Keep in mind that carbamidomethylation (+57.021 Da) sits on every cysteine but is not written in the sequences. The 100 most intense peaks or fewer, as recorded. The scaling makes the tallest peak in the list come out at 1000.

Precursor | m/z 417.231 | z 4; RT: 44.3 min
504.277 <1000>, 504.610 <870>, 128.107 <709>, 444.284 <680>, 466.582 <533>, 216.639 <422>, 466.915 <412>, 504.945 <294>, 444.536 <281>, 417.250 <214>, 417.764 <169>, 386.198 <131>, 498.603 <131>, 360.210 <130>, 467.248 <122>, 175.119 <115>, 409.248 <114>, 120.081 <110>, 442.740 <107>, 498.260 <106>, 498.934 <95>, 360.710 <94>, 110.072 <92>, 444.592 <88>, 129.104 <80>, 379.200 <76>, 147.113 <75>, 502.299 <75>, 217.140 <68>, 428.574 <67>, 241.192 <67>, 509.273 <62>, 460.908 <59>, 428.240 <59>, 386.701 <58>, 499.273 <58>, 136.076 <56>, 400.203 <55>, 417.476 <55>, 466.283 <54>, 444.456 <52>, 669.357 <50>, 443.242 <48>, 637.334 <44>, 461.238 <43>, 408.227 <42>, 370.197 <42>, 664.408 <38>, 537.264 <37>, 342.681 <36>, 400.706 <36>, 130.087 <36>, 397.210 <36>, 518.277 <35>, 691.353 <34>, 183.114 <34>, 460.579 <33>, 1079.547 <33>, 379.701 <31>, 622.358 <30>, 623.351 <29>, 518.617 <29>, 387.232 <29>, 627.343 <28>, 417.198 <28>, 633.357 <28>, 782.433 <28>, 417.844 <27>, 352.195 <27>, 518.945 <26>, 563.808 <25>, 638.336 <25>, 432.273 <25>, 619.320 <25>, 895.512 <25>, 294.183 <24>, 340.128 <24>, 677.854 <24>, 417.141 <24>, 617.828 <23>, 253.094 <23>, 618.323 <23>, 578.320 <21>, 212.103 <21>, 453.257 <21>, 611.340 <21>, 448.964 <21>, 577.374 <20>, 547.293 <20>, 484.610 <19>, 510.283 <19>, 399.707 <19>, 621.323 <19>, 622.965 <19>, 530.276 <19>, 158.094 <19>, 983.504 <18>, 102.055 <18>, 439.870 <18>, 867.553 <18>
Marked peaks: 175.119: y1; 432.273: y3; 216.639: y3++; 547.293: y4; 342.681: y5++; 386.198: y6++; 442.740: y7++; 563.808: y9++; 428.240: y10+++; 466.582: y11+++; 504.277: y12+++; 669.357: b5; 617.828: b10++; 158.094: y1-NH3; 530.276: y4-NH3; 128.107: a1; 241.192: a2; 253.094: int(HD); 340.128: int(SHD); 102.055: imm. E; 110.072: imm. H; 217.140: y3++ 13C; 386.701: y6++ 13C; 428.574: y10+++ 13C; 443.242: y7++ 13C; 466.915: y11+++ 13C; 467.248: y11+++ 13C2; 504.610: y12+++ 13C; 504.945: y12+++ 13C2
Ranked matches:
1. (ac)-LIDREIISHDTRR | 0.99
Formula: C70H120N24O23
Explained intensity: 56%
Cleavages seen: 11 of 12
Observed mass: 1664.895 Da

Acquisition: Sample source (organism): Homo sapiens. The protease used was trypsin. The peptide ions were fragmented by HCD.